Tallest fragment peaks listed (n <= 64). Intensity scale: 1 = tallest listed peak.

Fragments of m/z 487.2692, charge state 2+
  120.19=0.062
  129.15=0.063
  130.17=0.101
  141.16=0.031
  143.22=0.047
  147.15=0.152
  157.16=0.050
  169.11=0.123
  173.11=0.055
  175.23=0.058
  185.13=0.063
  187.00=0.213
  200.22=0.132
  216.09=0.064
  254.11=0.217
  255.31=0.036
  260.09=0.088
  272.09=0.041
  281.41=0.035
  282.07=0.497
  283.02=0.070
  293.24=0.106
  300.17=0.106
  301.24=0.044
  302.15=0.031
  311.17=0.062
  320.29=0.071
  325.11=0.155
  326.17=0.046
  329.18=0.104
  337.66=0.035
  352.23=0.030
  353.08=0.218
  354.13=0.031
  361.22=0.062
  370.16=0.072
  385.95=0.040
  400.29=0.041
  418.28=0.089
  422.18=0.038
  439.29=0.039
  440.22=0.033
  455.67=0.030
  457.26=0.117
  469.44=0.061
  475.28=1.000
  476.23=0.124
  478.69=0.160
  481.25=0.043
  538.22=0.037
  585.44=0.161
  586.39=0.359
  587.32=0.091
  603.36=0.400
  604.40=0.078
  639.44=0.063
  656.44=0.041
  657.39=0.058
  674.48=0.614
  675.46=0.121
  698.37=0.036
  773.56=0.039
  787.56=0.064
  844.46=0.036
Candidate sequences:
- EGLAQGGTLK | 99%
Modified residues: none; Calculated monoisotopic mass: 972.5240 Da; Matched intensity: 64%; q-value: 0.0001; Protein match: Uncharacterized protein (BK022_09785, A0A1S1P1E4); Location: 31-40; Taxon: Methylorubrum extorquens; Measured neutral mass: 972.524 Da
Fragment matches: 129.15 -> y1-H2O | 130.17 -> y1-NH3 | 147.15 -> y1 | 169.11 -> b2-H2O | 187.00 -> b2 | 260.09 -> y2 | 272.09 -> a3 | 282.07 -> b3-H2O | 293.24 -> y6-H2O 2+ | 300.17 -> b3 | 337.66 -> y7 2+ | 353.08 -> b4-H2O | 354.13 -> b4-H2O isotope | 361.22 -> y3 | 400.29 -> y4-H2O | 418.28 -> y4 | 457.26 -> y5-H2O | 475.28 -> y5 | 476.23 -> y5 isotope | 481.25 -> b5-H2O | 538.22 -> b6-H2O | 603.36 -> y6 | 604.40 -> y6 isotope | 656.44 -> y7-H2O | 657.39 -> y7-NH3 | 674.48 -> y7 | 675.46 -> y7 isotope | 787.56 -> y8 | 844.46 -> y9

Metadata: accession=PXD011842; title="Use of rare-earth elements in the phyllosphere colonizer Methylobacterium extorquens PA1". Origin (species): Methylorubrum extorquens PA1. The digest was prepared with trypsin. Instrument = Orbitrap Fusion; fragmentation = HCD. Low-resolution MS/MS; allow 0.5 m/z on fragment masses.